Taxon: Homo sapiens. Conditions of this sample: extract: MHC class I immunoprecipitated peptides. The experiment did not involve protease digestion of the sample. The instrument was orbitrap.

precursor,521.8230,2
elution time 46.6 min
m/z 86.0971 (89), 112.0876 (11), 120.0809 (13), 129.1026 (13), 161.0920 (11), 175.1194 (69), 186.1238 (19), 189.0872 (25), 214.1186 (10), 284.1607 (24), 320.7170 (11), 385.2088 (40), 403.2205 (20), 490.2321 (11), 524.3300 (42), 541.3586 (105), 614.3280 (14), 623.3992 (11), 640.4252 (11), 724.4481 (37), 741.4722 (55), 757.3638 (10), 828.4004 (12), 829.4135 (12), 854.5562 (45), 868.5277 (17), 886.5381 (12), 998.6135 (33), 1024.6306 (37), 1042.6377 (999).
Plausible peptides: {"STITVPLRR": "very strong"}
Modified residues: none; Theoretical neutral mass: 1041.6295 Da; Mass error: +1.9 ppm; Explained intensity: 89%; Bond coverage: 5 of 8; Neutral mass: 1041.631 Da; Order not shown by the fragments: S1-T2, P6-R8
Ions assigned: imm L/I at 86.0971; imm R-NH3 at 112.0876; a2 at 161.0920; y1 at 175.1194; b2 at 189.0872; b3-H2O at 284.1607; y5²⁺ at 320.7170; b4-H2O at 385.2088; b4 at 403.2205; y4-NH3 at 524.3300; y4 at 541.3586; y5-NH3 at 623.3992; y5 at 640.4252; y6-NH3 at 724.4481; y6 at 741.4722; y7 at 854.5562; b8 at 868.5277; precursor at 1042.6377